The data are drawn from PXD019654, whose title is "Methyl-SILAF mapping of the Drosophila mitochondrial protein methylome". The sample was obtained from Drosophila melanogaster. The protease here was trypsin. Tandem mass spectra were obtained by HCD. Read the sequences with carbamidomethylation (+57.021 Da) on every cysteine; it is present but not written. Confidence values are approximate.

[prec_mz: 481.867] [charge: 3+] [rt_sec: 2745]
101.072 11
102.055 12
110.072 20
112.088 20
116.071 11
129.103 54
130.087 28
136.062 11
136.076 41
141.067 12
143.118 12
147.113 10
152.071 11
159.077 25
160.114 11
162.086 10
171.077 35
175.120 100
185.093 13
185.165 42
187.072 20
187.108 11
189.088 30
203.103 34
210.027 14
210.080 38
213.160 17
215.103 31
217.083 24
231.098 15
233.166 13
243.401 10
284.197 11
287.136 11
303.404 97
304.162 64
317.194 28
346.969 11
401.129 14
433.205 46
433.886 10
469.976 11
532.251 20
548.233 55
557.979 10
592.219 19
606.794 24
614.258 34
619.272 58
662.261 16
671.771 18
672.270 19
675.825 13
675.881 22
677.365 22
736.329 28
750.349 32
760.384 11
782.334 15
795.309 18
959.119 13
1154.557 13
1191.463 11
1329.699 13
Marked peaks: y1 175.120 | y2 304.162 | y3 433.205 | y4 548.233 | y5 619.272 | y6 782.334 | y9 2+ 614.258 | y10 2+ 671.771 | b2 217.083 | b5 662.261 | y2-NH3 287.136 | a2 189.088 | imm. E 102.055 | imm. R-NH3 112.088 | imm. Y 136.076 | y10 2+ 13C 672.270
ID: TDCREYADEER [high, 99%]
PTMs: only the fixed ones | Molecular formula: C56H86N18O25S | Intensity explained: 37% | Backbone bonds with an ion: 8 of 10 | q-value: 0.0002 | Source protein: Heat shock protein 75 kDa, mitochondrial (Trap1, A1Z6L9) | Neutral mass: 1442.579 Da